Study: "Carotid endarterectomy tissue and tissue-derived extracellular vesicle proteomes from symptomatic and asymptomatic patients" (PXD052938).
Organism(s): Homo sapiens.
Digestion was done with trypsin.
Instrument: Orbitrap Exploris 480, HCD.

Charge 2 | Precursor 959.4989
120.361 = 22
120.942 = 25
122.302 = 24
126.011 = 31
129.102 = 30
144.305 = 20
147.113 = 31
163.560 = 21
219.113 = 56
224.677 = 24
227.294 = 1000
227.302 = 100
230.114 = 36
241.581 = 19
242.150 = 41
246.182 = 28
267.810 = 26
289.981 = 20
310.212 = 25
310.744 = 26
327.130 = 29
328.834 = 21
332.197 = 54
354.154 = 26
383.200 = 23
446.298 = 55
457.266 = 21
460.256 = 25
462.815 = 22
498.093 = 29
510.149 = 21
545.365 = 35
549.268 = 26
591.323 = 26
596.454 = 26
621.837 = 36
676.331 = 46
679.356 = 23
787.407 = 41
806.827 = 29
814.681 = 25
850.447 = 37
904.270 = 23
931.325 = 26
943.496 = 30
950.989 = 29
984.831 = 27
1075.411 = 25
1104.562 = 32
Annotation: 129.102 y1-H2O, 147.113 y1, 219.113 b2, 246.182 y2, 332.197 b3, 446.298 y4, 460.256 b4, 545.365 y5, 621.837 y12^2, 676.331 b6, 679.356 y13^2, 850.447 y16^2, 950.989 precursor-NH3^2
What it could be:
  FAIQTDPNSNDGLVTVVK (99%)
Elemental formula: C84H136N22O29 | Monoisotopic mass: 1916.9844 Da | Bonds covered: 9 of 17 | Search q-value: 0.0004 | Protein match: Cadherin-2 (CDH2, P19022) | Residues: 431-448 | Neutral mass: 1916.983 Da | Order taken from the database: F1-A2, P7-L13, T15-V16